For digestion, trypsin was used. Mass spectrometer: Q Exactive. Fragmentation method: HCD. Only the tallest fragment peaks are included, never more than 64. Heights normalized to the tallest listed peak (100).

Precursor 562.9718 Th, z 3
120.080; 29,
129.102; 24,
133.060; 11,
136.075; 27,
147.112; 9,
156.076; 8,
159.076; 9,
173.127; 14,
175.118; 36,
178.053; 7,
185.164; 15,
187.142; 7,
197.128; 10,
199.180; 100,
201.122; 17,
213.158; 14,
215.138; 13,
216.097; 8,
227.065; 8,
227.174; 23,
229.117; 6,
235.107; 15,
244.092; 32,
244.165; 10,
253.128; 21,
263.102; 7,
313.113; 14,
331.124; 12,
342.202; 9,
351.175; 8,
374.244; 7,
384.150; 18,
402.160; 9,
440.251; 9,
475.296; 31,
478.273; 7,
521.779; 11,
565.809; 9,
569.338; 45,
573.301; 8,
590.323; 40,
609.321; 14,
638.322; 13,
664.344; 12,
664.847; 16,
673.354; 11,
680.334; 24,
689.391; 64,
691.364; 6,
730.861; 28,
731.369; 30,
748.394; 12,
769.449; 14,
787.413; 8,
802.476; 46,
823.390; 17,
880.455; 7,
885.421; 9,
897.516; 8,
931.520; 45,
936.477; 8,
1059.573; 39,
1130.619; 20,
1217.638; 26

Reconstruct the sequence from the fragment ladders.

The neutral mass is 1685.894 Da for the 3+ precursor at m/z 562.9718.

y series, read from the C-terminus, beginning at water plus a proton (19.018):
y1 175.118: +156.100 = R
y3 374.244: +199.126 = maybe A + K; order not shown
y4 475.296: +101.052 = T
y5 590.323: +115.027 = D
y6 689.391: +99.068 = V
y7 802.476: +113.085 = L/I
y8 931.520: +129.044 = E
y9 1059.573: +128.053 = Q
y10 1130.619: +71.046 = A
y11 1217.638: +87.019 = S
Spacing between the final y ion and MH+: 469.26 = unidentified residues

The b-ion series, read from the N-terminus, with a start of 1.007 (one proton):
b2 227.174: +226.167 = perhaps L/I + L/I
b3 342.202: +115.028 = D
b 885.421: +543.219 = unidentified residues

The complement of y 1217.638 lies 128.07 from b 342.202: Q

What the steps support is [226.167]DQSAQELVDT[199.126]R; they leave the rest open. Any L could be I.

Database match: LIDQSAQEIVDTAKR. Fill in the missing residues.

- LI: calculated 226.168, observed 226.167
- AK: calculated 199.132, observed 199.126
The peptide's calculated mass is 1685.895 Da.

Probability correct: 99%
Fragment assignments: 159.08 = int. SA, 175.12 = y1, 185.16 = int. IV-28, 199.18 = a2, 201.12 = int. ID-28, 213.16 = int. IV, 216.10 = int. QS, 227.17 = b2, 229.12 = int. ID, 244.09 = int. DQ, 313.11 = int. DQS-18, 331.12 = int. DQS, 342.20 = b3, 374.24 = y3, 402.16 = int. DQSA, 475.30 = y4, 521.78 = y9-17^2, 565.81 = y10^2, 573.30 = y5-17, 590.32 = y5, 609.32 = y11^2, 664.34 = y12-18^2, 664.85 = y12-17^2, 673.35 = y12^2, 689.39 = y6, 730.86 = y13^2, 731.37 = y13^2 13C, 748.39 = b14-17^2, 787.41 = y14^2, 802.48 = y7, 885.42 = b8, 931.52 = y8, 1059.57 = y9, 1130.62 = y10, 1217.64 = y11